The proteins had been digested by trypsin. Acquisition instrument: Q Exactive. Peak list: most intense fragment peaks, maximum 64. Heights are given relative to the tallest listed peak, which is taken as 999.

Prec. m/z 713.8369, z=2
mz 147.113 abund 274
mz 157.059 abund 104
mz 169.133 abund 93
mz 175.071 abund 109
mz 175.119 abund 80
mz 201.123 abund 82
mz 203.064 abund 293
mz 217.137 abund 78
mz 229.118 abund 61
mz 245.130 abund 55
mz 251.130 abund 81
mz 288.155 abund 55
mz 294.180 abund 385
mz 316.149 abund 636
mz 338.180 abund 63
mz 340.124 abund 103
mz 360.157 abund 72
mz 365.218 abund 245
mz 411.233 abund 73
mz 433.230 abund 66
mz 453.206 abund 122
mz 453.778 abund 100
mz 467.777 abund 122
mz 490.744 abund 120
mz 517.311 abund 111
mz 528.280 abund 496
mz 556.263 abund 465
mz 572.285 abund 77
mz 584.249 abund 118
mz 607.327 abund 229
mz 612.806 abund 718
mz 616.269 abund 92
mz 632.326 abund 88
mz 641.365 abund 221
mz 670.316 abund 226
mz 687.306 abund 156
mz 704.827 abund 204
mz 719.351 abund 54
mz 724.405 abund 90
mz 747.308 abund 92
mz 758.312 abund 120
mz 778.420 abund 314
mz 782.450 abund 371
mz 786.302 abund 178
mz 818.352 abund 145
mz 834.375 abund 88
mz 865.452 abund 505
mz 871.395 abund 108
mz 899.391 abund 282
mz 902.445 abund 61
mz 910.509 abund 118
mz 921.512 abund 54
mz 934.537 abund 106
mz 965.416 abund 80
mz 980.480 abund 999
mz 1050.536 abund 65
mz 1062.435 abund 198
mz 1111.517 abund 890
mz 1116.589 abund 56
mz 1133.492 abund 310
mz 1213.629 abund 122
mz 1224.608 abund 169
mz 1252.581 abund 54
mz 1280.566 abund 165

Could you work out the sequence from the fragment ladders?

The neutral mass of the precursor (m/z 713.8369, 2+) is 1425.659 Da.

With water plus a proton (19.018) as the starting point, the y ladder from the C-terminus reads:
y1 147.113: +128.095 = K
y2 294.180: +147.067 = F
y3 365.218: +71.038 = A
y4 528.280: +163.062 = Y
y5 641.365: +113.085 = L/I
y6 778.420: +137.055 = H
y7 865.452: +87.032 = S
y8 980.480: +115.028 = D
y9 1111.517: +131.037 = M
y10 1224.608: +113.091 = L/I
Intact peptide (MH+) less the final y ion: 202.06 = a gap that fits A + M, or C + V, or D + S (order open)

b series, reading in from the N-terminus, initial value a proton (1.007):
b2 203.064: +202.057 = a gap that fits D + S (order open)
b3 316.149: +113.085 = L/I
b 786.302: +470.153 = an unread stretch
b 899.391: +113.089 = L/I
b 1133.492: +234.101 = a gap that fits A + Y, or F + S, or H + P (order open)
b 1280.566: +147.074 = F
Step from the final b ion to the whole peptide (MH+ - H2O): 128.09 = K

Result: (202.057 Da)LMDSHLYAFK, incomplete where a mass is shown. Any L could be I.

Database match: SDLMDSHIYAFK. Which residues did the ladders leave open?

Gap 202.057 -> SD (202.059)
Whole peptide: calculated 1425.660 Da, measured 1425.659.

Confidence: 99%
Fragment assignments:
980.480 → y8
1111.517 → y9
612.806 → y10++
316.149 → b3
865.452 → y7
528.280 → y4
556.263 → y9++
294.180 → y2
778.420 → y6
1133.492 → b10
203.064 → b2
899.391 → b8
147.113 → y1
365.218 → y3
670.316 → y11++
641.365 → y5
704.827 → precursor-H2O++
786.302 → b7
1224.608 → y10
1280.566 → b11
453.206 → int DSHI
758.312 → a7
490.744 → y8++
175.071 → a2
871.395 → a8
340.124 → int DSH
201.123 → int DL-CO
217.137 → int LM-CO
360.157 → int DLM
433.230 → y7++
338.180 → int SHI
229.118 → int DL
288.155 → a3
245.130 → int LM